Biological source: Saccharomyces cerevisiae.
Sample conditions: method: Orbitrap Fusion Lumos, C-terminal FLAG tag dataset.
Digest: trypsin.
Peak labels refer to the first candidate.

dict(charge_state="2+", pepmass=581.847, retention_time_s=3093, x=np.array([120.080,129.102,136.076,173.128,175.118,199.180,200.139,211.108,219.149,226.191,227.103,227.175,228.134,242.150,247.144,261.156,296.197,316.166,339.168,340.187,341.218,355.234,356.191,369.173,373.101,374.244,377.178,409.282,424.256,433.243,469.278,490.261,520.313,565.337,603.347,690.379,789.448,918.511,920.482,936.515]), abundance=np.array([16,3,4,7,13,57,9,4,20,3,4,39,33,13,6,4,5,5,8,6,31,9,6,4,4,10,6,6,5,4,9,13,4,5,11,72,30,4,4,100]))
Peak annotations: [(175.118, "y1 +R"), (377.178, "y3 +SD"), (490.261, "y4 +L"), (603.347, "y5 +I"), (690.379, "y6 +S"), (789.448, "y7 +V"), (936.515, "y8 +F"), (227.175, "b2 +LI"), (374.244, "b3 +F"), (918.511, "y8-H2O"), (199.180, "a2"), (219.149, "FV-CO internal"), (247.144, "FV internal"), (120.080, "immonium F")]
ID: LIFVSILSDR
Probability: 0.99
Close rivals: none in contention
Modified residues: none
Formula: C54H91N13O15
Calculated monoisotopic mass: 1161.6758 Da
Matched intensity: 66%
Bonds covered: 7 of 9
Source protein: Actin-like protein ARP9 (ARP9, Q05123)
Precursor neutral mass: 1161.679 Da
Stretches of unproven order: S8-D9